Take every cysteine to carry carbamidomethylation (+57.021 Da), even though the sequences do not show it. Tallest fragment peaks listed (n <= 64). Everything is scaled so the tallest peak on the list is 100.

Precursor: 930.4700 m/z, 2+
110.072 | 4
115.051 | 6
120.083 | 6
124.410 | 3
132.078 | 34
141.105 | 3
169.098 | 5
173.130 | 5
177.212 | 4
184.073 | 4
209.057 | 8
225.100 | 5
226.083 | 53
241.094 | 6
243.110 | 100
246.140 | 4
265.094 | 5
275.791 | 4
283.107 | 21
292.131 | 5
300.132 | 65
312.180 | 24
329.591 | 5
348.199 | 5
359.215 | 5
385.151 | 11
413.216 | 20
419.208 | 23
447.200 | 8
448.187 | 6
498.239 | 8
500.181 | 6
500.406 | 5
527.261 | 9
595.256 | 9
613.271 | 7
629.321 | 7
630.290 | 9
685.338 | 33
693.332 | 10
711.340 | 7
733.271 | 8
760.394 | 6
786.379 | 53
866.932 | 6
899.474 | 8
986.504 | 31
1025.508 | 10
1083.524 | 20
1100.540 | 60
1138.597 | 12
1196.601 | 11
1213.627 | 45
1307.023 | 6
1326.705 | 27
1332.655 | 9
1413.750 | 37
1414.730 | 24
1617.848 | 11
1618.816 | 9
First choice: NQGFSLLNSLTGTNHSIG
Match confidence: 99%
PTMs: none
Molecular formula: C79H126N24O28
Calculated monoisotopic mass: 1858.9173 Da
Precursor error: +4.4 ppm
Intensity explained: 70%
Bonds covered: 12 of 17
Species: Homo sapiens
Ion assignments:
110.072 immonium H
120.083 immonium F
225.100 b2-H2O
226.083 b2-NH3
243.110 b2
283.107 b3-NH3
292.131 int GFS
300.132 b3
413.216 y4
419.208 a4
447.200 b4
527.261 y5
630.290 b6-NH3
685.338 y7
760.394 b7
786.379 y8
899.474 y9
986.504 y10
1083.524 y11-NH3
1100.540 y11
1196.601 y12-NH3
1213.627 y12
1326.705 y13
1413.750 y14
1617.848 y16

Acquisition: Taxonomy: Homo sapiens. The fragmentation method was HCD.